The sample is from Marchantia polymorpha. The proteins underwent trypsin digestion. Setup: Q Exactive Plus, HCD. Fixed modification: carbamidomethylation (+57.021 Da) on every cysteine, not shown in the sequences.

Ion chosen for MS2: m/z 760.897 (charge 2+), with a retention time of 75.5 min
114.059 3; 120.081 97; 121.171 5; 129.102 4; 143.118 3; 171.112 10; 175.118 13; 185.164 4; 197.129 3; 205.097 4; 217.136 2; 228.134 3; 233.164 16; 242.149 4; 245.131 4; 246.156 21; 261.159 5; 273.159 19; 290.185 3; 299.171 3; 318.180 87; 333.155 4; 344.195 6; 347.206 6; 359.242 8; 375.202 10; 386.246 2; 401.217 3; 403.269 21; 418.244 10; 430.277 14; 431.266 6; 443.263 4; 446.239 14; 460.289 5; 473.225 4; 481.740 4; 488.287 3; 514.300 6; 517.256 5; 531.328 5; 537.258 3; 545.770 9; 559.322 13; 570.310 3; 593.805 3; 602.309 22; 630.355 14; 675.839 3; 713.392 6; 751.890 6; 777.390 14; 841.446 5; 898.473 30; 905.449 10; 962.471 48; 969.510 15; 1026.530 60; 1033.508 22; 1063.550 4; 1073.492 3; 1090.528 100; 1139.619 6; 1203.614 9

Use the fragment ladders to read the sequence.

In neutral form, the 2+ precursor at m/z 760.897 has a mass of 1519.779 Da.

Starting from water plus a proton (19.018), the y series reads from the C-terminus:
y1 175.118: +156.100 = R
y2 246.156: +71.038 = A
y3 359.242: +113.086 = L/I
y4 430.277: +71.035 = A
y6 630.355: +200.078 = possibly A + E
y7 777.390: +147.035 = M(+15.99)
y8 905.449: +128.059 = Q
y 1033.508: +128.059 = possibly Q, or A + G
y 1090.528: +57.020 = G
y 1203.614: +113.086 = L/I
Final y -> MH+: 317.17 = residues not identified by this step

b ladder from the N-terminus, baseline proton = 1.007:
b2 171.112: +170.105 = possibly A + V, or G + L/I
b3 318.180: +147.068 = F
b4 431.266: +113.086 = L/I
b5 488.287: +57.021 = G
b6 559.322: +71.035 = A
b 962.471: +403.149 = residues not identified by this step

Given the precursor mass, the b ion at 559.322 and the y ion at 905.449 break bonds that are 57.02 apart: G
Given the precursor mass, the b ion at 962.471 and the y ion at 630.355 break bonds that are 71.03 apart: A
Given the precursor mass, the b ion at 962.471 and the y ion at 430.277 break bonds that are 129.05 apart: E

What the steps support is [gap 170.105]FLGAGQM(ox)AEALAR; they leave the rest open. I and L are not distinguished.

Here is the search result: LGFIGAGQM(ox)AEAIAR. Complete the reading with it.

170.105 Da is LG, whose residues add up to 170.106.
The peptide's calculated mass is 1519.782 Da.

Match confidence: 99%
Peak labels: 120.081 F immonium; 143.118 a2; 171.112 b2; 175.118 y1; 205.097 int(GF); 233.164 int(FI-CO); 242.149 int(IGA); 246.156 y2; 261.159 int(FI); 290.185 a3; 299.171 int(IGAG); 318.180 b3; 359.242 y3; 375.202 int(GFIG); 403.269 a4; 430.277 y4; 431.266 b4; 460.289 a5; 473.225 y9-NH3(2+); 481.740 y9(2+); 488.287 b5; 517.256 y10(2+); 531.328 a6; 537.258 y11-NH3(2+); 545.770 y11(2+); 559.322 b6; 570.310 y12-CH4SO(2+); 602.309 y12(2+); 630.355 y6; 675.839 y13(2+); 713.392 y7-CH4SO; 751.890 precursor-H2O(2+); 777.390 y7; 841.446 y8-CH4SO; 898.473 y9-CH4SO; 905.449 y8; 962.471 b10; 969.510 y10-CH4SO; 1026.530 y11-CH4SO; 1033.508 y10; 1090.528 y11; 1139.619 y12-CH4SO; 1203.614 y12